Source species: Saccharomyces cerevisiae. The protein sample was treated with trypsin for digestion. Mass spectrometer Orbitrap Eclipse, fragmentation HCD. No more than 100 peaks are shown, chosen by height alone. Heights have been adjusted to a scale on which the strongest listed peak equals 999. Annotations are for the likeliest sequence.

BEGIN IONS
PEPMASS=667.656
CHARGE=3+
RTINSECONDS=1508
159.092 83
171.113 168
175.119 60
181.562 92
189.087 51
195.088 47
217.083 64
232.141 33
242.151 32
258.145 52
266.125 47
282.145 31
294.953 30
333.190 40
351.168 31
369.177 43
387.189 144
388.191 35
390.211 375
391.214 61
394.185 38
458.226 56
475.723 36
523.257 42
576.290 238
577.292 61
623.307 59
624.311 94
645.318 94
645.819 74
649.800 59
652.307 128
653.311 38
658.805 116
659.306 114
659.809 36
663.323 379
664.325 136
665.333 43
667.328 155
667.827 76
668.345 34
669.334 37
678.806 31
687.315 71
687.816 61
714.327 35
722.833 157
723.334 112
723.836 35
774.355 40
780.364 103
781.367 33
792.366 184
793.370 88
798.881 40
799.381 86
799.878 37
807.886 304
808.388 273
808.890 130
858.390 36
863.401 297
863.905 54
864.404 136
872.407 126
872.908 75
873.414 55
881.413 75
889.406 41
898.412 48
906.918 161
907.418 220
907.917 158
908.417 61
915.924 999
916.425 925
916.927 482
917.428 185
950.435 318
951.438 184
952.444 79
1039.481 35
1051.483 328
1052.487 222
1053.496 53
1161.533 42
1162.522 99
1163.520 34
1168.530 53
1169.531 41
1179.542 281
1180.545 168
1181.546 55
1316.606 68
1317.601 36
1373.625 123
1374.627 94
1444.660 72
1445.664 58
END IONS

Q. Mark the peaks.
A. [(159.092, "imm(W)"), (171.113, "b2"), (175.119, "y1"), (189.087, "internal TS"), (195.088, "internal GH"), (217.083, "internal SE"), (232.141, "y2"), (242.151, "internal K(ac)A"), (258.145, "b3"), (266.125, "internal HQ"), (333.190, "y3"), (369.177, "b4-H2O"), (387.189, "b4"), (388.191, "b4 M+1"), (390.211, "y4"), (391.214, "y4 M+1"), (394.185, "internal AGHQ"), (458.226, "internal SEK(ac)A"), (475.723, "y9(2+)"), (576.290, "y5"), (577.292, "y5 M+1"), (645.318, "y6-H2O"), (649.800, "y12-H2O(2+)"), (658.805, "y12(2+)"), (659.306, "y12(2+) M+1"), (659.809, "y12(2+) M+2"), (663.323, "y6"), (664.325, "y6 M+1"), (665.333, "y6 M+2"), (678.806, "y13-NH3(2+)"), (687.315, "y13(2+)"), (687.816, "y13(2+) M+1"), (714.327, "y14-NH3(2+)"), (722.833, "y14(2+)"), (723.334, "y14(2+) M+1"), (723.836, "y14(2+) M+2"), (774.355, "y7-H2O"), (792.366, "y7"), (793.370, "y7 M+1"), (798.881, "y15-H2O(2+)"), (799.381, "y15-NH3(2+)"), (799.878, "y15-NH3(2+) M+1"), (807.886, "y15(2+)"), (808.388, "y15(2+) M+1"), (808.890, "y15(2+) M+2"), (863.401, "y8"), (864.404, "y8 M+1"), (872.407, "y16(2+)"), (872.908, "y16(2+) M+1"), (873.414, "y16(2+) M+2"), (906.918, "y17-H2O(2+)"), (907.418, "y17-NH3(2+)"), (907.917, "y17-NH3(2+) M+1"), (908.417, "y17-NH3(2+) M+2"), (915.924, "y17(2+)"), (916.425, "y17(2+) M+1"), (916.927, "y17(2+) M+2"), (917.428, "y17(2+) M+3"), (950.435, "y9"), (951.438, "y9 M+1"), (952.444, "y9 M+2"), (1051.483, "y10"), (1052.487, "y10 M+1"), (1053.496, "y10 M+2"), (1161.533, "y11-H2O"), (1162.522, "y11-NH3"), (1163.520, "y11-NH3 M+1"), (1179.542, "y11"), (1180.545, "y11 M+1"), (1181.546, "y11 M+2"), (1316.606, "y12"), (1317.601, "y12 M+1"), (1373.625, "y13"), (1374.627, "y13 M+1"), (1444.660, "y14"), (1445.664, "y14 M+1")]

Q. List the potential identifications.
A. AVSEK(ac)AGHQTSAESWGTGR, confident, 99%

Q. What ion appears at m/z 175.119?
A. At m/z 175.119 the ion is y1, which denotes the last residue (R), charge 1+.